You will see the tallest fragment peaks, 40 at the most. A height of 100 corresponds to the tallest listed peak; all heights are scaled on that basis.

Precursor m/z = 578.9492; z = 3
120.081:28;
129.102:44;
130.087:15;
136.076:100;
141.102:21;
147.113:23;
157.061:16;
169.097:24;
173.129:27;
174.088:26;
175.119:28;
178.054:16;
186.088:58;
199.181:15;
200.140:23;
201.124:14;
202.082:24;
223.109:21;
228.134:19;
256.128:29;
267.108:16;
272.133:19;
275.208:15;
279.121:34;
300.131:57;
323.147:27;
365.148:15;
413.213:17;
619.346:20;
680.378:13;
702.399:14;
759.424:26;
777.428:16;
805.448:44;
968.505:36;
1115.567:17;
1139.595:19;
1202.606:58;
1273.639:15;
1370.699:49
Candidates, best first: {"NSYPASFYSVNTEKK": "99%"}
Molecular formula: C78H115N19O26; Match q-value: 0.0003; From protein: 26S proteasome regulatory subunit RPN3 (RPN3, P40016); Position in protein: 112-126; Protein's organism: Saccharomyces cerevisiae; Neutral mass: 1733.826 Da
Matched peaks:
ion	m/z
immonium Y	136.08
y10	1202.61
y12	1370.70
y7	805.45
y1-H2O	129.10
y8	968.51
PAS internal	256.13
immonium F	120.08
a2	174.09
b2	202.08
PA internal	169.10
y1	147.11
PA-CO internal	141.10
y5	619.35
y9	1115.57
y1-NH3	130.09
y11	1273.64
b3	365.15
y2	275.21

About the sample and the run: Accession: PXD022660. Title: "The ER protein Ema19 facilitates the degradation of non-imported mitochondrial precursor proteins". Species listed for the study: Chlamydomonas reinhardtii and Saccharomyces cerevisiae. Yeast grown in full glucose medium, glass-bead lysis, GFP-Trap pull-down, on-bead trypsin digest, C18 stage tips; 30 cm C18 column, 90 min gradient, Q Exactive HF, data-dependent top15 HCD. Sample conditions: material: cell lysate; medium: full medium with 2% glucose; extract: GFP-Trap co-immunoprecipitation, on-bead tryptic digest. Protein digestion was performed with trypsin. What were the spectra measured on? Q Exactive HF. The peak lists were processed by MaxQuant, which moves fragments of known charge to their 1+ m/z.